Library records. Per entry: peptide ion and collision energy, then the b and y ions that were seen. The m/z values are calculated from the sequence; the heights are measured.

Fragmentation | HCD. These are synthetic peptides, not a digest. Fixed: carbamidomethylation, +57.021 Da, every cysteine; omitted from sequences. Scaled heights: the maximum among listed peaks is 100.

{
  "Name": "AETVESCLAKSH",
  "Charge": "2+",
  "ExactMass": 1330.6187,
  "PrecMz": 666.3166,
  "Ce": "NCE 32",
  "mz": [156.077, 201.087, 243.109, 302.135, 358.181, 371.204, 401.203, 401.697, 442.241, 466.219, 515.753, 530.246, 555.325, 566.277, 617.278, 630.798, 715.356, 802.388, 890.392, 931.430, 961.430, 1030.499, 1131.546, 1176.557],
  "int": [50, 90, 39, 81, 1, 39, 12, 6, 36, 18, 19, 5, 20, 48, 3, 10, 26, 86, 2, 100, 2, 29, 26, 5],
  "annotation": ["y1", "b2", "y2", "b3", "y6++", "y3", "b4", "y7++", "y4", "y8++", "y9++", "b5", "y5", "y10++", "b6", "y11++", "y6", "y7", "b8", "y8", "b9", "y9", "y10", "b11"]
}

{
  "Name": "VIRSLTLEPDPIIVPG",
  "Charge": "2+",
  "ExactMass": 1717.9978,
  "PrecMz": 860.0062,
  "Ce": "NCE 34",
  "mz": [173.092, 272.160, 369.261, 456.293, 456.779, 562.819, 569.377, 611.346, 670.425, 783.509, 912.551, 1124.631, 1221.684, 1334.768, 1447.852, 1546.920],
  "int": [100, 12, 3, 2, 7, 5, 5, 28, 4, 12, 44, 78, 3, 27, 17, 16],
  "annotation": ["y2", "y3", "b3", "b4", "b8++", "b10++", "b5", "b11++", "b6", "b7", "b8", "b10", "b11", "b12", "b13", "b14"]
}

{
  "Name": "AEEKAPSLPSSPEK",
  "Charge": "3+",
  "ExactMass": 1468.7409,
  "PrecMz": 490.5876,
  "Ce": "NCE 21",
  "mz": [201.087, 313.661, 322.666, 357.177, 373.208, 379.208, 413.719, 460.240, 471.251, 529.262, 547.272, 570.817, 635.338, 644.325, 699.859, 713.346, 757.409, 826.430],
  "int": [7, 3, 100, 3, 2, 4, 9, 3, 1, 3, 7, 1, 12, 85, 2, 31, 1, 36],
  "annotation": ["b2", "b6++", "y6++", "b7++", "y3", "y7++", "b8++", "y4", "y9++", "b5", "y5", "y11++", "y12++", "y6", "y13++", "b7", "y7", "b8"]
}

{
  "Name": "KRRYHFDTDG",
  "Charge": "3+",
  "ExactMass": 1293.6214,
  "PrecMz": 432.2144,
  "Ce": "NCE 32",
  "mz": [191.066, 292.114, 371.217, 444.751, 502.265, 552.789, 583.771, 610.302],
  "int": [12, 1, 18, 10, 100, 11, 6, 37],
  "annotation": ["y2", "y3", "b5++", "b6++", "b7++", "b8++", "y9++", "b9++"]
}

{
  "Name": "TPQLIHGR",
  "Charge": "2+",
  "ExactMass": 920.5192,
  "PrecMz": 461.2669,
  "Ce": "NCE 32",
  "mz": [175.119, 199.108, 232.140, 241.645, 298.187, 327.166, 362.217, 369.199, 410.743, 440.250, 482.283, 553.334, 595.367, 690.393, 723.426, 820.479],
  "int": [24, 13, 21, 2, 1, 9, 9, 51, 100, 12, 69, 2, 86, 1, 60, 8],
  "annotation": ["y1", "b2", "y2", "y4++", "y5++", "b3", "y6++", "y3", "y7++", "b4", "y4", "b5", "y5", "b6", "y6", "y7"]
}

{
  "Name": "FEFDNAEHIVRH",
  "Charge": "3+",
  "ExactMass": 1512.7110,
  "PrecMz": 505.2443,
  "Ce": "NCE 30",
  "mz": [156.077, 277.118, 312.178, 331.198, 395.720, 411.246, 431.238, 488.260, 524.330, 545.773, 619.307, 661.389, 683.829, 790.432, 861.469, 975.512, 1090.539],
  "int": [13, 32, 10, 6, 1, 14, 5, 23, 14, 22, 100, 18, 28, 8, 4, 2, 2],
  "annotation": ["y1", "b2", "y2", "y5++", "y6++", "y3", "y7++", "y8++", "y4", "y9++", "y10++", "y5", "y11++", "y6", "y7", "y8", "y9"]
}

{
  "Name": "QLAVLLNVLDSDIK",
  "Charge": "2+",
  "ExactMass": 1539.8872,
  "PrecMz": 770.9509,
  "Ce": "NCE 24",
  "mz": [147.113, 242.150, 260.197, 313.187, 375.224, 395.221, 412.255, 462.256, 508.785, 525.340, 565.327, 577.283, 614.861, 638.424, 650.380, 690.367, 706.922, 752.466, 789.435, 851.535, 903.478, 964.619, 1016.562, 1079.646, 1129.646, 1228.715, 1281.705, 1299.752, 1412.836],
  "int": [7, 53, 13, 51, 4, 52, 38, 15, 1, 21, 6, 22, 5, 11, 2, 35, 1, 3, 21, 6, 80, 3, 93, 2, 100, 35, 3, 57, 2],
  "annotation": ["y1", "b2", "y2", "b3", "y3", "y7++", "b4", "y4", "y9++", "b5", "y10++", "y5", "y11++", "b6", "y12++", "y6", "y13++", "b7", "y7", "b8", "y8", "b9", "y9", "b10", "y10", "y11", "b12", "y12", "y13"]
}

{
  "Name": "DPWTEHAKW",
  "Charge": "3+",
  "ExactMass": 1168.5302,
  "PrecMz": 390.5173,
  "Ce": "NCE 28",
  "mz": [205.097, 213.087, 271.148, 333.192, 335.669, 386.193, 399.166, 404.229, 479.233, 527.759, 541.288, 670.331, 771.378, 957.458],
  "int": [42, 21, 21, 15, 6, 100, 4, 22, 67, 18, 27, 15, 34, 4],
  "annotation": ["y1", "b2", "y4++", "y2", "y5++", "y6++", "b3", "y3", "y7++", "y8++", "y4", "y5", "y6", "y7"]
}

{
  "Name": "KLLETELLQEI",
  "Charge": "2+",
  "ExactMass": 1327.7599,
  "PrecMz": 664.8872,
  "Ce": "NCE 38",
  "mz": [132.102, 242.186, 261.145, 355.270, 389.203, 484.313, 585.361, 714.403, 827.487, 940.571, 1068.630, 1197.672],
  "int": [54, 6, 8, 15, 5, 15, 12, 67, 100, 38, 10, 2],
  "annotation": ["y1", "b2", "y2", "b3", "y3", "b4", "b5", "b6", "b7", "b8", "b9", "b10"]
}